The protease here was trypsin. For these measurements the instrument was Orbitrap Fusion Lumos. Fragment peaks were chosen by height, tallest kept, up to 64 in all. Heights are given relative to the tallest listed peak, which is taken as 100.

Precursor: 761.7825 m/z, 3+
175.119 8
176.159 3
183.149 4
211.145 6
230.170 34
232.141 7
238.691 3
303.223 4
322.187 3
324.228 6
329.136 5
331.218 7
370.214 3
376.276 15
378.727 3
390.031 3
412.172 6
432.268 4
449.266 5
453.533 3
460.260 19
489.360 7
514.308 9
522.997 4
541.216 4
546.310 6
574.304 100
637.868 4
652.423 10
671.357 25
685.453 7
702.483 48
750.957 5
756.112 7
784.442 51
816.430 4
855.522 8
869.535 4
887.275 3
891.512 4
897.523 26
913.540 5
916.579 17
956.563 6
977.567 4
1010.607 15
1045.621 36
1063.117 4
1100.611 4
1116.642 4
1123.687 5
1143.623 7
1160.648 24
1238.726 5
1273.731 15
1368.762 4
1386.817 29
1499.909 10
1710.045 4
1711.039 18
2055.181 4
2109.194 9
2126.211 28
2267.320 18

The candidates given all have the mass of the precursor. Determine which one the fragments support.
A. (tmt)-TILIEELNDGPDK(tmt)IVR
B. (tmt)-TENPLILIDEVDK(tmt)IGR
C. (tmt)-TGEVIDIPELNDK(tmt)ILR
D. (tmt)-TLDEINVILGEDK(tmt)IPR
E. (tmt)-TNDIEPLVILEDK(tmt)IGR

The answer is B. The number of matched b and y ions is 3 for A, 20 for B, 3 for C, 3 for D and 5 for E.

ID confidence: very high, 99%
Peak annotations: 574.30: b3 | 784.44: b5 | 702.48: y4 | 1045.62: y7 | 230.17: tag ion | 1386.82: y10 | 897.52: b6 | 671.36: b4 | 1160.65: y8 | 460.26: b2 | 916.58: y6 | 1273.73: y9 | 1010.61: b7 | 1499.91: y11 | 514.31: y7-H2O 2+ | 855.52: y13 2+ | 175.12: y1 | 685.45: y4-NH3 | 756.11: prec-NH3 3+ | 331.22: b1 | 1143.62: y8-NH3 | 232.14: y2 | 211.15: int(PL) | 324.23: int(PLI) | 546.31: a3 | 1123.69: b8 | 1238.73: b9 | 1710.05: y13 | 432.27: a2 | 183.15: int(PL-CO) | 869.54: a6 | 303.22: a1